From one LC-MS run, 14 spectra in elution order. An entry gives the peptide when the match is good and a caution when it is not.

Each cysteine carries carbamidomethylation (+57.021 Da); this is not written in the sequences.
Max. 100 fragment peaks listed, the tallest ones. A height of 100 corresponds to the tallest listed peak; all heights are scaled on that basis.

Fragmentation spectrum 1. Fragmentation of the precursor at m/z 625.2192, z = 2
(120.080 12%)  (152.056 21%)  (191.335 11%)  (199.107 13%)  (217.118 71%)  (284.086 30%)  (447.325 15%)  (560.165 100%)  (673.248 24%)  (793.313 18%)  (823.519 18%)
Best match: TPS[+79.9663]NPT[+79.9663]GMER (less likely) / T[+79.9663]PSNPT[+79.9663]GMER (less likely) / T[+79.9663]PS[+79.9663]NPTGMER (less likely)
What each peak is (best match): y5+ 673.25, b2+ 199.11, b5-NH3+ 560.17

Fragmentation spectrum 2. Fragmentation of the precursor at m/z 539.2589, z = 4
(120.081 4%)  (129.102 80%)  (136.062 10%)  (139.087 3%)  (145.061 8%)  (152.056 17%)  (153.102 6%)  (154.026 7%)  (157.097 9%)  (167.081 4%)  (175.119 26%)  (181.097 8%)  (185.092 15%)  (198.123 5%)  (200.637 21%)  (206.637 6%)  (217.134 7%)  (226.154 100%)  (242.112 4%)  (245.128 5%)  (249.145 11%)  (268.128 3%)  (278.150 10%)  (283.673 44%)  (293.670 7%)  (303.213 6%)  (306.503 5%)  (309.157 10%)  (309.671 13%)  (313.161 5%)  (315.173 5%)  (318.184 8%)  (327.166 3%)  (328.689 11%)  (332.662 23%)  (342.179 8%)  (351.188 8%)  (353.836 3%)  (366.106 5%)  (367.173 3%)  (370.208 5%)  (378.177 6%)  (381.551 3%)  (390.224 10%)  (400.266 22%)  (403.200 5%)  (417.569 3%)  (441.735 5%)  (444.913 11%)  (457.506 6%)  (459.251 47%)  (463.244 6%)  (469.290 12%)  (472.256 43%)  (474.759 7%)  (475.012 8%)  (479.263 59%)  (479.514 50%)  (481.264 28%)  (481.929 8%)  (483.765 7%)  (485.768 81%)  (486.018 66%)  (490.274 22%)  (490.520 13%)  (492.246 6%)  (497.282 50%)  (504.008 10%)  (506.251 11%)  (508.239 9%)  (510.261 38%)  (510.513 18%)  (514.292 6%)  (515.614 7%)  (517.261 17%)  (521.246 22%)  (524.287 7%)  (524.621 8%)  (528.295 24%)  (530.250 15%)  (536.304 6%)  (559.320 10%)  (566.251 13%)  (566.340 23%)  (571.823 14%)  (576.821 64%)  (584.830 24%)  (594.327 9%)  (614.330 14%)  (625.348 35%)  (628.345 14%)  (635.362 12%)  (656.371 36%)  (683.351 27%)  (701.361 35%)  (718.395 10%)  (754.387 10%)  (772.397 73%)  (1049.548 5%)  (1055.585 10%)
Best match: SGPKPFSAPKPQTS[+79.9663]PS[+79.9663]PKR (highly likely)
Share of listed intensity explained: 26% | Cleavages seen: 10 of 18 | Source protein: Adenylyl cyclase-associated protein 1 (CAP1, Q01518) | Location: 295-313 | Species: Homo sapiens
What each peak is: y1+ 175.12, y2+ 303.21, y3+ 400.27, y3++ 200.64, y5++ 332.66, b2+ 145.06, b3+ 242.11, b4+ 370.21, b6+ 614.33, b7+ 701.36, b7++ 351.19, b8+ 772.40, y4-H3PO4+ 469.29, y5-H3PO4+ 566.34, y5-H3PO4++ 283.67, y6-H3PO4++ 367.17, y9-H3PO4++ 530.25, b7-H2O+ 683.35, b7-H2O++ 342.18, b8-H2O+ 754.39, b10-H2O++ 490.27, internal PQT-H2O 309.16, internal PQT 327.17, internal TS[+79.9663]P 366.11, internal PFSA 403.20, internal PKPFSA 628.35, Imm-F 120.08

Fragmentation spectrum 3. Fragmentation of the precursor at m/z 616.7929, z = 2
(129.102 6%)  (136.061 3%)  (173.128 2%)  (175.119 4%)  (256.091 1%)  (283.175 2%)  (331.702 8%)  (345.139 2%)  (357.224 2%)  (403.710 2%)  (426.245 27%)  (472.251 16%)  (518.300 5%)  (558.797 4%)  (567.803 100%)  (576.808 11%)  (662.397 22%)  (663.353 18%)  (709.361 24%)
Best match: SLRDPAS[+79.9663]PPGR (almost certain)
Share of listed intensity explained: 76% | Cleavages seen: 4 of 10 | Source protein: DENN domain-containing protein 4B (DENND4B, O75064) | Location: 947-957 | Species: Homo sapiens
What each peak is: y1+ 175.12, y4+ 426.25, b3+ 357.22, b4+ 472.25, y7-H3PO4+ 663.35, b7-H3PO4+ 709.36, b8-H3PO4++ 403.71, a2+ 173.13, prec-H3PO4++ 567.80

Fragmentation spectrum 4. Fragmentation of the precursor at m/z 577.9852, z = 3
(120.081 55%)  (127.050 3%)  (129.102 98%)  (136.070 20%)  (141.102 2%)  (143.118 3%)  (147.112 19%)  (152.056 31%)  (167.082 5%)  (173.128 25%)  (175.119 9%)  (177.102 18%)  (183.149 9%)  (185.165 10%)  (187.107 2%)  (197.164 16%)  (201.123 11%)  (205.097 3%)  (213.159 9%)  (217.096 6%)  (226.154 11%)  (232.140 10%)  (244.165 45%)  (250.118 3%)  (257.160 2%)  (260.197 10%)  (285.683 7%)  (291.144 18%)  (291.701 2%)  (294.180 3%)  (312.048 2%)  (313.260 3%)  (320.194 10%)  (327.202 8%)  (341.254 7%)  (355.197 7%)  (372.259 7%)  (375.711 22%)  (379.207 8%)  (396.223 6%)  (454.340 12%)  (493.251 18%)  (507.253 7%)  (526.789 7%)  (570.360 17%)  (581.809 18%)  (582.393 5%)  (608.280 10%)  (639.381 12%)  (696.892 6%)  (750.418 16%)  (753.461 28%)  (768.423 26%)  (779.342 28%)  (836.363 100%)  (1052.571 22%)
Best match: KIVLQGGGLES[+79.9663]PTKPK (almost certain)
Share of listed intensity explained: 40% | Cleavages seen: 8 of 15 | Source protein: Homeobox protein BarH-like 1 (BARX1, Q9HBU1) | Location: 199-214 | Species: Homo sapiens
What each peak is: y1+ 147.11, y2+ 244.17, y3+ 372.26, y5+ 570.36, y5++ 285.68, b3+ 341.25, b4+ 454.34, b5+ 582.39, b5++ 291.70, b8+ 753.46, y1-H2O+ 129.10, y2-H2O+ 226.15, y6-H3PO4+ 639.38, y6-H3PO4++ 320.19, y7-H3PO4+ 768.42, y11-H3PO4+ 1052.57, y11-H3PO4++ 526.79, y14-H3PO4++ 696.89, a3+ 313.26, internal PTK 327.20

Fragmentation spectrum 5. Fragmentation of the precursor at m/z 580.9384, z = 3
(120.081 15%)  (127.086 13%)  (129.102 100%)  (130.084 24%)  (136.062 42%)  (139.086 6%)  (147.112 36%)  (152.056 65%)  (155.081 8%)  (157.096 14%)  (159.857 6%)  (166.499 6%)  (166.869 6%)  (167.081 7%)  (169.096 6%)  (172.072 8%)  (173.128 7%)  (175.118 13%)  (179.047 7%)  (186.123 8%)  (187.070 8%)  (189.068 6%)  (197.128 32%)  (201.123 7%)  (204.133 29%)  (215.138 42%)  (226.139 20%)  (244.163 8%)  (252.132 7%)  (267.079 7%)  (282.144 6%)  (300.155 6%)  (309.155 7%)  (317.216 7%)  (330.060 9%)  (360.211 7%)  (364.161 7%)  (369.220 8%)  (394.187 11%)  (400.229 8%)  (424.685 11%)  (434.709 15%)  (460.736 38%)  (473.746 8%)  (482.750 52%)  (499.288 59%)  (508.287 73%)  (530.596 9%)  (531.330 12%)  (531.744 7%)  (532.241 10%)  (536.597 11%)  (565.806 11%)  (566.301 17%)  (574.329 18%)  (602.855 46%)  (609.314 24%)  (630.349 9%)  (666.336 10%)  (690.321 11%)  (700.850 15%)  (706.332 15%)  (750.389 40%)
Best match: EIS[+79.9663]NSDGTRPVGMLGK (almost certain)
Share of listed intensity explained: 33% | Cleavages seen: 7 of 15 | Source protein: Pre-mRNA-splicing factor RBM22 (RBM22, Q9NW64) | Location: 124-139 | Species: Homo sapiens
What each peak is: y1+ 147.11, y2+ 204.13, y3+ 317.22, y10++ 508.29, y11++ 565.81, y12++ 609.31, y13++ 666.34, y1-H2O+ 129.10, y1-NH3+ 130.08, y2-H2O+ 186.12, y14-H3PO4++ 700.85, a2+ 215.14

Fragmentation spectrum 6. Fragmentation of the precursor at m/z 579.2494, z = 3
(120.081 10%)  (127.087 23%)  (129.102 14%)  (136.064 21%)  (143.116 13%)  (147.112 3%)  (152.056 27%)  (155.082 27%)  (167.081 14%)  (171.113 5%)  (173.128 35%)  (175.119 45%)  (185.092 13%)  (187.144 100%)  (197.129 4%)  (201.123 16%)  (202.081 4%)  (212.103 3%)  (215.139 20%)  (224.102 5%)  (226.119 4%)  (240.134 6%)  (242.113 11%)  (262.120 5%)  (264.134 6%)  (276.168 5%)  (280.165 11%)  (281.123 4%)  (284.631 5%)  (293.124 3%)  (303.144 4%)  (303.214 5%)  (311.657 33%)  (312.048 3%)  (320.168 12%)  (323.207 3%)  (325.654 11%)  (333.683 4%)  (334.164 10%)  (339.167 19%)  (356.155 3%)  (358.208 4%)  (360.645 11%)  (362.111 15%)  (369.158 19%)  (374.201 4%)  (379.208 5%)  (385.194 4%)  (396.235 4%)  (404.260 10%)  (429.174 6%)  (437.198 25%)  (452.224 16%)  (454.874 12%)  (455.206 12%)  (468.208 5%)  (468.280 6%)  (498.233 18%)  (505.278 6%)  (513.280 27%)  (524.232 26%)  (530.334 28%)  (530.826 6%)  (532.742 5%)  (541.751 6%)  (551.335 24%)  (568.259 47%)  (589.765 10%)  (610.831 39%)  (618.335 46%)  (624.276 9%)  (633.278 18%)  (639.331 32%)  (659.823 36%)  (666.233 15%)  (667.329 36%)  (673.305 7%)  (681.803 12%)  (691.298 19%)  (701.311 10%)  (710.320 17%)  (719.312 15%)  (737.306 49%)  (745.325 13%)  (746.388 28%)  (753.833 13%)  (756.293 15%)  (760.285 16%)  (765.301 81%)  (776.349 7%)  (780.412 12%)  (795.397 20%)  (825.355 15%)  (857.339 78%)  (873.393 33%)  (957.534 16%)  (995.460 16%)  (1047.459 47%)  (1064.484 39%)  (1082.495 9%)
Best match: LSGPSNSS[+79.9663]MEDFTKR (highly likely)
Share of listed intensity explained: 14% | Cleavages seen: 7 of 14 | Source protein: Ras GTPase-activating protein nGAP (RASAL2, Q9UJF2) | Location: 823-837 | Species: Homo sapiens
What each peak is: y1+ 175.12, y2+ 303.21, y3+ 404.26, y4+ 551.34, y4++ 276.17, y5++ 333.68, y6+ 795.40, b2+ 201.12, y7-NH3++ 455.21, y8-H3PO4+ 995.46, y8-H3PO4++ 498.23, y9-H3PO4+ 1082.50, y9-H3PO4++ 541.75, b3-H2O+ 240.13, a2+ 173.13, Imm-F 120.08

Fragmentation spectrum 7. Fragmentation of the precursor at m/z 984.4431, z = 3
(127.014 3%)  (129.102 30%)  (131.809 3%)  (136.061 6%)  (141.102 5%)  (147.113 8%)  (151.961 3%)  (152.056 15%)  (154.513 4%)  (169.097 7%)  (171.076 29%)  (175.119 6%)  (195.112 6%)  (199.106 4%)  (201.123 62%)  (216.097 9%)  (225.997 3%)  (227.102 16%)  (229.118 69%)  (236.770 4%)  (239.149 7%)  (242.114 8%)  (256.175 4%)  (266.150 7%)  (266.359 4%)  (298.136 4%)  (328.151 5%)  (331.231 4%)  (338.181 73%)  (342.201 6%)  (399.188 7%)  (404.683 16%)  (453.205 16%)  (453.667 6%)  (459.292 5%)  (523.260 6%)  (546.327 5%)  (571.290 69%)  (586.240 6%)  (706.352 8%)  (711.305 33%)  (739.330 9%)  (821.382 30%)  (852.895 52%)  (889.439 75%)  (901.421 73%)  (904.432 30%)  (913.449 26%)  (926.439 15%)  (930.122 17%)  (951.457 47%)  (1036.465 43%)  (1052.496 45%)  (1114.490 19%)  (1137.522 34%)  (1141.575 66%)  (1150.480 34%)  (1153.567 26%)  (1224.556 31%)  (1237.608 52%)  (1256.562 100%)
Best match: DLLPS[+79.9663]GSRDEPPPASQSTSQDCSQALK (more likely than not) / DLLPSGS[+79.9663]RDEPPPASQSTSQDCSQALK (less likely)
Source protein: Transport and Golgi organization protein 1 homolog (MIA3, Q5JRA6) | Location: 1878-1904 | Species: Homo sapiens
What each peak is (best match): y1+ 147.11, y3+ 331.23, y4+ 459.29, y5+ 546.33, y6+ 706.35, y7+ 821.38, y9+ 1036.47, y10+ 1137.52, y11+ 1224.56, y16++ 852.90, y17++ 901.42, b2+ 229.12, b3+ 342.20, b10+ 1150.48, y1-H2O+ 129.10, y24-H3PO4++ 1256.56, b10-H3PO4+ 1052.50, b21-H2O++ 1114.49, a2+ 201.12, internal PA-CO 141.10, internal PA 169.10, internal PP 195.11, internal EP-CO 199.11, internal SQ 216.10, internal EP 227.10, internal PPA 266.15

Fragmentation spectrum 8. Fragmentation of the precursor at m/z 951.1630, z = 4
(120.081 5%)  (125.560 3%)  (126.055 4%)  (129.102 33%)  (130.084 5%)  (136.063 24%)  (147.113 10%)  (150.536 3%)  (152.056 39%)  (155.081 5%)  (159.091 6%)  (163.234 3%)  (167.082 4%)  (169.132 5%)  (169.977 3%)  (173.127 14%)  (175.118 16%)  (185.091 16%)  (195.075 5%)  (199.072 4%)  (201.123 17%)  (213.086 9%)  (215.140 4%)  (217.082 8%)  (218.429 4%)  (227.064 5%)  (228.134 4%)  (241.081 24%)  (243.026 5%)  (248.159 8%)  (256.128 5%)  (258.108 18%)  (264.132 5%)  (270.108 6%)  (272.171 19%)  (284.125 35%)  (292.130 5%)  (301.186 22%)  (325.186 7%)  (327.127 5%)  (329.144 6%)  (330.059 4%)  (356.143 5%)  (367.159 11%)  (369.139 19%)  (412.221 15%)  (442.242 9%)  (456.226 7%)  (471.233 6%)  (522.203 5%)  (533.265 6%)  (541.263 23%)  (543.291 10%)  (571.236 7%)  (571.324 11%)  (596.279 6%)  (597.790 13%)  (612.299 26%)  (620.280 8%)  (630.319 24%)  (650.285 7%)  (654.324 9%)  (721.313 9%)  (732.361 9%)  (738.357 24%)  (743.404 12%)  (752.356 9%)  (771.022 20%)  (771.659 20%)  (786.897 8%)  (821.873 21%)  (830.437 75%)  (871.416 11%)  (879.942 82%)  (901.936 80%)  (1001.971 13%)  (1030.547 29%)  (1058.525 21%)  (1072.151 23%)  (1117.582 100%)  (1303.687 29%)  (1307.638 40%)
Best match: SPVQEASS[+79.9663]ATDTDTNSQEDPADTASVSSLSLSTGHTK (less likely) / SPVQEAS[+79.9663]SATDTDTNSQEDPADTASVSSLSLSTGHTK (less likely) / SPVQEASSATDTDTNS[+79.9663]QEDPADTASVSSLSLSTGHTK (less likely) / SPVQEASSAT[+79.9663]DTDTNSQEDPADTASVSSLSLSTGHTK (less likely)
What each peak is (best match): y1+ 147.11, y2+ 248.16, y4+ 442.24, y5+ 543.29, y6+ 630.32, y7+ 743.40, y8+ 830.44, y10+ 1030.55, y11+ 1117.58, y13+ 1303.69, y18++ 879.94, y20++ 1001.97, b2+ 185.09, b4+ 412.22, b5+ 541.26, b6+ 612.30, y1-H2O+ 129.10, y16-H2O++ 786.90, b2-H2O+ 167.08, internal DPA 284.13, internal PVQ 325.19, internal QEA 329.14

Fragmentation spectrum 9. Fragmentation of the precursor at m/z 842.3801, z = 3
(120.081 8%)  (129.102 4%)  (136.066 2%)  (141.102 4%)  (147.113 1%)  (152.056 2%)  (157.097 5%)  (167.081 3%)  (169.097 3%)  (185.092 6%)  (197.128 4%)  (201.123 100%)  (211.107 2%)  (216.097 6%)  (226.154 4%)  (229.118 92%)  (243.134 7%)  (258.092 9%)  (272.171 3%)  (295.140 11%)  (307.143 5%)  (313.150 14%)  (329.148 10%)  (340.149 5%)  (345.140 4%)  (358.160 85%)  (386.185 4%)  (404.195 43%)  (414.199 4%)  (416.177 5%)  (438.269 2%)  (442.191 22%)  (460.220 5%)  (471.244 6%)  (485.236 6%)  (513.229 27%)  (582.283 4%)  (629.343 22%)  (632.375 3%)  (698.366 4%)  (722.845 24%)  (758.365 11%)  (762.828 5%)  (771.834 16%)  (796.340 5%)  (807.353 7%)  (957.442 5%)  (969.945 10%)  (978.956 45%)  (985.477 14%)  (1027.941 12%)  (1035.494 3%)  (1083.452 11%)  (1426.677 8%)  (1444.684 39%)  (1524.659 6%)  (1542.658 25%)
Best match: DLELPSQEAPSFQGTES[+79.9663]PKPCK (almost certain)
Share of listed intensity explained: 92% | Cleavages seen: 11 of 21 | Source protein: Inactive rhomboid protein 2 (RHBDF2, Q6PJF5) | Location: 161-182 | Species: Homo sapiens
What each peak is: y1+ 147.11, y2+ 307.14, y3+ 404.20, y5+ 629.34, y6+ 796.34, y9+ 1083.45, y13+ 1542.66, y13++ 771.83, y14++ 807.35, y18++ 1027.94, b2+ 229.12, b3+ 358.16, b4+ 471.24, y1-H2O+ 129.10, y3-H2O+ 386.19, y6-H3PO4+ 698.37, y9-H3PO4+ 985.48, y13-H3PO4+ 1444.68, y13-H2O+ 1524.66, y13-H3PO4++ 722.85, y13-H2O++ 762.83, y14-H3PO4++ 758.37, y18-H3PO4++ 978.96, y19-H3PO4++ 1035.49, b2-H2O+ 211.11, b3-H2O+ 340.15, a2+ 201.12, internal AP-CO 141.10, internal PS-CO 157.10, internal PS-H2O 167.08, internal AP 169.10, internal PS 185.09, internal SQ 216.10, internal PK 226.15, internal LE 243.13, internal PC 258.09, internal PSQ-H2O 295.14, internal PSQ 313.15, internal SQE 345.14, internal SQEA 416.18, internal PSQE 442.19, internal PSFQ 460.22, internal PSQEA 513.23, Imm-F 120.08

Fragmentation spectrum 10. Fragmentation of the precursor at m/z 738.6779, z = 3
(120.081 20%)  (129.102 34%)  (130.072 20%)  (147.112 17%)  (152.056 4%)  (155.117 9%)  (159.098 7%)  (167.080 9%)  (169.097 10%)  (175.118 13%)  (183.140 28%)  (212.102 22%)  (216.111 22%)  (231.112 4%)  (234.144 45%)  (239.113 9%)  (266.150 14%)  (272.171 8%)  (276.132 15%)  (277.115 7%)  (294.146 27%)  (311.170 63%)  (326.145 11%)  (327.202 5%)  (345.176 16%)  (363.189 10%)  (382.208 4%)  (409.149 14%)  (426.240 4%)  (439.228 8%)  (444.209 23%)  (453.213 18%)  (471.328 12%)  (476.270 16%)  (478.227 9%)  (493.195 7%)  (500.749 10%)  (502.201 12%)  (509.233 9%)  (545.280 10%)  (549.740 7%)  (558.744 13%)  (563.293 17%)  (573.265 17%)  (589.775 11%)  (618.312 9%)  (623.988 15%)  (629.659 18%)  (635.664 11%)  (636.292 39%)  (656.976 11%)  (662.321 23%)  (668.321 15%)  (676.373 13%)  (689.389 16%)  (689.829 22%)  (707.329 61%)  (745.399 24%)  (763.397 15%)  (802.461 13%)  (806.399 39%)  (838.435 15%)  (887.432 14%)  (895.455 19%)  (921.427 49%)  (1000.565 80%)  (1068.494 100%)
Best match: LPNNSSRPS[+79.9663]T[+79.9663]PTINVLESK (about even) / LPNNSS[+79.9663]RPST[+79.9663]PTINVLESK (less likely) / LPNNS[+79.9663]SRPST[+79.9663]PTINVLESK (less likely) / LPNNSS[+79.9663]RPS[+79.9663]TPTINVLESK (less likely)
What each peak is (best match): y1+ 147.11, y2+ 234.14, y3+ 363.19, y4+ 476.27, y6+ 689.39, y7+ 802.46, y9+ 1000.57, b4+ 439.23, y1-H2O+ 129.10, y3-H2O+ 345.18, b5-NH3+ 509.23, b10-H3PO4++ 558.74

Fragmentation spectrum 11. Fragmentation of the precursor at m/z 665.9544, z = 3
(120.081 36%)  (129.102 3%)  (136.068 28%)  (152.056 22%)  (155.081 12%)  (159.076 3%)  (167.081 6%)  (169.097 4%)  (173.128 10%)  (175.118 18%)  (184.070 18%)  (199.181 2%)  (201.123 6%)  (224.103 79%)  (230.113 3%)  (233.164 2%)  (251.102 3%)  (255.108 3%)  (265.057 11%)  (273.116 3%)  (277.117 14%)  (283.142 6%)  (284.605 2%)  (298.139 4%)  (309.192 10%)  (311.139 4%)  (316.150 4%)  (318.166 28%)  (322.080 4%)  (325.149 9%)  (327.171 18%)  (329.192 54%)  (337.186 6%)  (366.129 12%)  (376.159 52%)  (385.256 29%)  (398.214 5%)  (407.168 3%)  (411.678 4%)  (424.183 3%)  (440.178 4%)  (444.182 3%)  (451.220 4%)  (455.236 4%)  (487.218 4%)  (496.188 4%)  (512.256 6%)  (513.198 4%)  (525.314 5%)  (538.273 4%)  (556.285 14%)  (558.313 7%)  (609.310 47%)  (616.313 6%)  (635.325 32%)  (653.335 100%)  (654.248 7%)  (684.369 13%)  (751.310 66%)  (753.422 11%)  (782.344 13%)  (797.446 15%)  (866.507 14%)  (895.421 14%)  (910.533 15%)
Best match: ISDYFEFAGGSAPGTS[+79.9663]PGR (highly likely)
Share of listed intensity explained: 50% | Cleavages seen: 7 of 18 | Source protein: Serine/threonine-protein kinase tousled-like 2 (TLK2, Q86UE8) | Location: 84-102 | Species: Homo sapiens
What each peak is: y1+ 175.12, y3+ 329.19, y4+ 496.19, y7+ 751.31, y7++ 376.16, y8++ 411.68, b2+ 201.12, b3+ 316.15, y4-H3PO4+ 398.21, y6-H3PO4+ 556.29, y7-H3PO4+ 653.34, y7-H3PO4++ 327.17, b3-H2O+ 298.14, a2+ 173.13, internal PG 155.08, internal SA 159.08, internal AP 169.10, internal S[+79.9663]P 265.06, internal AGGS 273.12, internal FE 277.12, internal YF-CO 283.14, internal YF 311.14, internal S[+79.9663]PG 322.08, internal SDY 366.13, internal FEF 424.18, internal YFE 440.18, internal SDYF 513.20, Imm-F 120.08

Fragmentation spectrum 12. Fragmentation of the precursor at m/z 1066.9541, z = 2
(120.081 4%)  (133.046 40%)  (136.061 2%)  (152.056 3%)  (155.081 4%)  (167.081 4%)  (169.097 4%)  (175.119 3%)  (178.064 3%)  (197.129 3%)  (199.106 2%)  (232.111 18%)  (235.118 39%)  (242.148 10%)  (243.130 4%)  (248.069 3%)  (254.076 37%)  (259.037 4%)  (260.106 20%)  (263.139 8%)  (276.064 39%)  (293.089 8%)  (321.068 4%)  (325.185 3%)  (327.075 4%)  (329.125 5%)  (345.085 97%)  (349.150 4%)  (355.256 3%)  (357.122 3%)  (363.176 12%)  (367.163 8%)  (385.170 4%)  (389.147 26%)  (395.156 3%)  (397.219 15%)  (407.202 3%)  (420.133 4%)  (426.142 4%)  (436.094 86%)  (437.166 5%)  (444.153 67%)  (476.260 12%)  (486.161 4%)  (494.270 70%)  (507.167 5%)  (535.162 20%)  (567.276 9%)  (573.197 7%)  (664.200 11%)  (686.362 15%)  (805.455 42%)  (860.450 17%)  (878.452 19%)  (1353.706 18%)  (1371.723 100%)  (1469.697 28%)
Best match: DCCVEPGTELS[+79.9663]PTLPHQL (more likely than not) / DCCVEPGT[+79.9663]ELSPTLPHQL (less likely)
Source protein: Calcium/calmodulin-dependent protein kinase type 1 (CAMK1, Q14012) | Location: 353-370 | Species: Homo sapiens
What each peak is (best match): y3+ 397.22, y4+ 494.27, y7+ 805.46, y13+ 1469.70, b2+ 276.06, b3+ 436.09, b4+ 535.16, b5+ 664.20, y2-H2O+ 242.15, y2-NH3+ 243.13, y4-H2O+ 476.26, y13-H3PO4+ 1371.72, y13-H3PO4++ 686.36, a2+ 248.07, a4+ 507.17, internal PG 155.08, internal PT 199.11, internal CV-CO 232.11, internal PH 235.12, internal CV 260.11, internal CC 321.07, internal PHQ 363.18, internal EPGT 385.17, internal CVE 389.15, internal CCV 420.13

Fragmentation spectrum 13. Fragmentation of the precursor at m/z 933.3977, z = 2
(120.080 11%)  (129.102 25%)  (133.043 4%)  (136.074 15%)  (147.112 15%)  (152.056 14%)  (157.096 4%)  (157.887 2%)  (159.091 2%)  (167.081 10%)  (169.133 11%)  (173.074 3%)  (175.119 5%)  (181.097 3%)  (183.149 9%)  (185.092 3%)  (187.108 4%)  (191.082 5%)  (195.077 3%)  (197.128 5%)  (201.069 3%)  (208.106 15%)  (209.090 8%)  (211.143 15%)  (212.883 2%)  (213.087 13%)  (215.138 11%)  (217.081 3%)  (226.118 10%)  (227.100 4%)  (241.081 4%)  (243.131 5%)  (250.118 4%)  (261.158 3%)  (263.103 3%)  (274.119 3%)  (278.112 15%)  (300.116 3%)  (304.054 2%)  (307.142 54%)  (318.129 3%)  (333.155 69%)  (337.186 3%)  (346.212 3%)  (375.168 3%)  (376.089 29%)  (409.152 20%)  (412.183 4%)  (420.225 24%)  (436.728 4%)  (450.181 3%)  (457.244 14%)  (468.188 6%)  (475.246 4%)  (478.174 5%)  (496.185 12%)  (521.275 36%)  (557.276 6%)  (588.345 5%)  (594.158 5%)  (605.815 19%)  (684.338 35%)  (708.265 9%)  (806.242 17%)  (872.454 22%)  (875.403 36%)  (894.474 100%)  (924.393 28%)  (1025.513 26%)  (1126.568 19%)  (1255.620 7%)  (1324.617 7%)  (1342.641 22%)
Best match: QPS[+79.9663]MSETMPLYTLCK (almost certain)
Share of listed intensity explained: 56% | Cleavages seen: 10 of 14 | Source protein: RNA polymerase II subunit A C-terminal domain phosphatase (CTDP1, Q9Y5B0) | Location: 837-851 | Species: Homo sapiens
What each peak is: y1+ 147.11, y2+ 307.14, y3+ 420.23, y4+ 521.28, y5+ 684.34, y7+ 894.47, y8+ 1025.51, y9+ 1126.57, y11+ 1342.64, b2+ 226.12, y1-H2O+ 129.10, y11-H2O+ 1324.62, b2-H2O+ 208.11, b2-NH3+ 209.09, b3-NH3+ 376.09, b5-NH3+ 594.16, prec-H2O++ 924.39, internal PL-CO 183.15, internal TL-H2O 197.13, internal PL 211.14, internal TL 215.14, internal SE 217.08, internal SET-H2O 300.12, internal SET 318.13, internal TLC 375.17, Imm-C(cam) 133.04, Imm-Y 136.07

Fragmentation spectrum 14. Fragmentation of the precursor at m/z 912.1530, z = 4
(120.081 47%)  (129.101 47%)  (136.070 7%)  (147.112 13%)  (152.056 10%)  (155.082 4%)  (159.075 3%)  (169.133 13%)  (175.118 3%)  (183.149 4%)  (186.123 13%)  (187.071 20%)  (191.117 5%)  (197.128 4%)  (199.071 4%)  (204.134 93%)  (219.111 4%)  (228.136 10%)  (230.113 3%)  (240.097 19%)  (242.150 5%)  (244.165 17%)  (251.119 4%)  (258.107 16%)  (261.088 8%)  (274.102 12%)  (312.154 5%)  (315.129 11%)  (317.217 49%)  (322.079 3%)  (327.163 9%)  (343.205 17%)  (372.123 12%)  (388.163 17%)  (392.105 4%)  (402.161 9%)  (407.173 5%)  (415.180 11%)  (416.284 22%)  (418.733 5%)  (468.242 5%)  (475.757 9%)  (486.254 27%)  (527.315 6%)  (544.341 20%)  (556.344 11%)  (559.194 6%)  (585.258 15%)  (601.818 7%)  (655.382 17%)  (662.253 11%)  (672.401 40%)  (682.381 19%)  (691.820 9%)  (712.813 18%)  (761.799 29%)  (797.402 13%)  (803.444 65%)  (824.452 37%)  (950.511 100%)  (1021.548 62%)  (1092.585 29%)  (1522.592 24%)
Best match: VKEEPVDS[+79.9663]DEDAQIQEMESGEQAAFMQQVIGK (highly likely)
Share of listed intensity explained: 82% | Cleavages seen: 15 of 31
What each peak is: y1+ 147.11, y2+ 204.13, y3+ 317.22, y4+ 416.28, y5+ 544.34, y6+ 672.40, y7+ 803.44, y8+ 950.51, y8++ 475.76, y9+ 1021.55, y10+ 1092.59, b4+ 486.25, b6+ 682.38, b7+ 797.40, b11++ 662.25, b13+ 1522.59, b13++ 761.80, y1-H2O+ 129.10, y2-H2O+ 186.12, y5-NH3+ 527.32, y6-NH3+ 655.38, b4-H2O+ 468.24, b13-H3PO4++ 712.81, internal DA-CO 159.08, internal PV-CO 169.13, internal DA 187.07, internal AF-CO 191.12, internal PV 197.13, internal AF 219.11, internal QE-CO 230.11, internal QE-H2O 240.10, internal QI 242.15, internal QE 258.11, internal EM 261.09, internal ESG 274.10, internal PVD 312.15, internal DAQ 315.13, internal MQQ 388.16, internal SGEQ 402.16, internal FMQ 407.17, Imm-F 120.08

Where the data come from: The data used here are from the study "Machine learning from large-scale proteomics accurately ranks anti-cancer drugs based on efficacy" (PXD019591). Sample species: Homo sapiens. Protease for the digest: trypsin. Measurements were performed with Q Exactive Plus as the instrument.